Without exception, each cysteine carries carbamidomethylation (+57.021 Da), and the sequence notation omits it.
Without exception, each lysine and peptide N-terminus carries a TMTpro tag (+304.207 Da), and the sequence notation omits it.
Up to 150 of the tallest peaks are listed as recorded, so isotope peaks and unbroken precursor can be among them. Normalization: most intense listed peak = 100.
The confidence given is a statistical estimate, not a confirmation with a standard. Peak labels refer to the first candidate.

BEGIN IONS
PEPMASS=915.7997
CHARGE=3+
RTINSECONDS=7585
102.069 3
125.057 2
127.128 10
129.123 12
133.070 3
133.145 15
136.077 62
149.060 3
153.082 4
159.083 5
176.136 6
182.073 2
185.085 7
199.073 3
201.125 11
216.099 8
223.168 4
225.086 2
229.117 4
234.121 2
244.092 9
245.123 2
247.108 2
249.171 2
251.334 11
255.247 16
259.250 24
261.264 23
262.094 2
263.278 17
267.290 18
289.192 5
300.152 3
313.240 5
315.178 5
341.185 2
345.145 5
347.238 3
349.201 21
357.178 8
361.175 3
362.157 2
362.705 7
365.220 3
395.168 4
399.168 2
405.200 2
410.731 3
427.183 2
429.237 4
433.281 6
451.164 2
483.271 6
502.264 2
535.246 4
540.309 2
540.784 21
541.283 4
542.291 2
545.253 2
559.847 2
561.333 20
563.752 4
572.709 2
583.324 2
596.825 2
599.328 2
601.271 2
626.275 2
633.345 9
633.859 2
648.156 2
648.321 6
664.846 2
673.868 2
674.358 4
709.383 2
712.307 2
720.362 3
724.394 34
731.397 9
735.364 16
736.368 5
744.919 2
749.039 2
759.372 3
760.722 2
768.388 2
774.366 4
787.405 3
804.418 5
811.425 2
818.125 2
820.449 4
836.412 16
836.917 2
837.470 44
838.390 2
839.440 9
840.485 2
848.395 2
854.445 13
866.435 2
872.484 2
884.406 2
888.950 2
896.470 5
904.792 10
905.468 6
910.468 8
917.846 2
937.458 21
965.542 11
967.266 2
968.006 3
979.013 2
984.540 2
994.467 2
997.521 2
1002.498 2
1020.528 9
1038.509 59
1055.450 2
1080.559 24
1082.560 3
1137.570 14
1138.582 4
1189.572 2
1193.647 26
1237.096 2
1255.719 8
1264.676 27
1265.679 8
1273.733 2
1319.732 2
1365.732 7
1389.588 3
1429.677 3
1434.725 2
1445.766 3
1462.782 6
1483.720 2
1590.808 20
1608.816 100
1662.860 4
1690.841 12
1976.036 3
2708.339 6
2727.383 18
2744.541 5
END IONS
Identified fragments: 535.246 y5+ | 648.321 y6+ +L | 735.364 y7+ +S | 836.412 y8+ +T | 937.458 y9+ +T | 1038.509 y10+ +T | 1137.570 y11+ +V | 433.281 b1+ +Q | 561.333 b2+ +Q | 724.394 b3+ +Y | 837.470 b4+ +L | 965.542 b5+ +Q | 1080.559 b6+ +D | 1193.647 b7+ +L | 1264.676 b8+ +A | 1365.732 b9+ +T | 1608.816 b11+ +NE | 245.123 y2-NH3+ | 315.178 y3-H2O+ | 1002.498 y19-H2O++ | 820.449 b4-NH3+ | 1590.808 b11-H2O+ | 1690.841 b12-NH3+ | 201.125 internal VT | 216.099 internal TN | 229.117 internal DL | 244.092 internal QD | 357.178 internal LQD | 136.077 immonium Y | 127.128 reporter ion | 133.145 reporter ion | 736.368 y7+ M+1 | 1138.582 y11+ M+1 | 1265.679 b8+ M+1
Candidates:
* QQYLQDLATNEVTTTSLDSASR (99%)
Chemical formula: C109[13C]7H190N30[15N]2O44
Calculated monoisotopic mass: 2744.3789 Da
Error: -0.6 ppm
Share of listed intensity explained: 54%
Bond coverage: 16 of 21
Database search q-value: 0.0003
Residues whose order the peaks leave open: N10-E11, D18-R22

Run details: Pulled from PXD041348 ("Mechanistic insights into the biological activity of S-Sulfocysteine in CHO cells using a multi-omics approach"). Taxon: Cricetulus griseus. Sample details: run type: fraction series; strain: CHO-K1 GS; material: cells; extract: tryptic peptides, high pH reversed-phase fraction; fraction: fraction 2. Enzymatic digestion was performed using trypsin. Which instrument? timsTOF Pro.